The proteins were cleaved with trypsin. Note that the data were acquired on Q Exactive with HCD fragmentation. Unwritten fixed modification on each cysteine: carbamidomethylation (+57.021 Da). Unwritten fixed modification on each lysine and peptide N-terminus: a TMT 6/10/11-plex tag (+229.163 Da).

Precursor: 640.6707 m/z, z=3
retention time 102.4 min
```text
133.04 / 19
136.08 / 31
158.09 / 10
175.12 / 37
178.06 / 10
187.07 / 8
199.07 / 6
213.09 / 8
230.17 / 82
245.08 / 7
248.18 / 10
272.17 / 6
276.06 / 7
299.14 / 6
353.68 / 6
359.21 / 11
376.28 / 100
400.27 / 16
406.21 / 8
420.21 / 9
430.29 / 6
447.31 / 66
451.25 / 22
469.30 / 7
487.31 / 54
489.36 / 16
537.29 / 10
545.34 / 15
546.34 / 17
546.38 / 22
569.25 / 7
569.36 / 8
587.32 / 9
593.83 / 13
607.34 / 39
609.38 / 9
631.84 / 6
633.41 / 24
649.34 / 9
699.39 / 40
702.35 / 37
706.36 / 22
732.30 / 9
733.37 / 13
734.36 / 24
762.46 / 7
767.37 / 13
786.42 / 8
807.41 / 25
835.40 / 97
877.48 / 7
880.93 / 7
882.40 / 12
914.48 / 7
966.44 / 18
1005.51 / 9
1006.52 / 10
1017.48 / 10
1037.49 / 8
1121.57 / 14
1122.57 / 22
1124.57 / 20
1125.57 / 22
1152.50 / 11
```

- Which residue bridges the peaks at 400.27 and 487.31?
  The spacing of 87.04 matches serine (S), whose residue mass is 87.03.

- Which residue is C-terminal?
  That is lysine (K).

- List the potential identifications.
    GLSPDSQEDESGIK	99%

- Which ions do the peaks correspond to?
  376.28 y1
489.36 y2
546.38 y3
633.41 y4
762.46 y5
877.48 y6
1006.52 y7
400.27 b2
487.31 b3
699.39 b5
786.42 b6
914.48 b7
469.30 b3-18
230.17 intact tag

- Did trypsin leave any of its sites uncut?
  The peptide contains none.

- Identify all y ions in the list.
  y1, y2, y3, y4, y5, y6 and y7.

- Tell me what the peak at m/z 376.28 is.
  The annotation at m/z 376.28 is y1, which stands for the last residue (K), charge 1+.

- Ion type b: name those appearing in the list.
  b2, b3, b5, b6 and b7.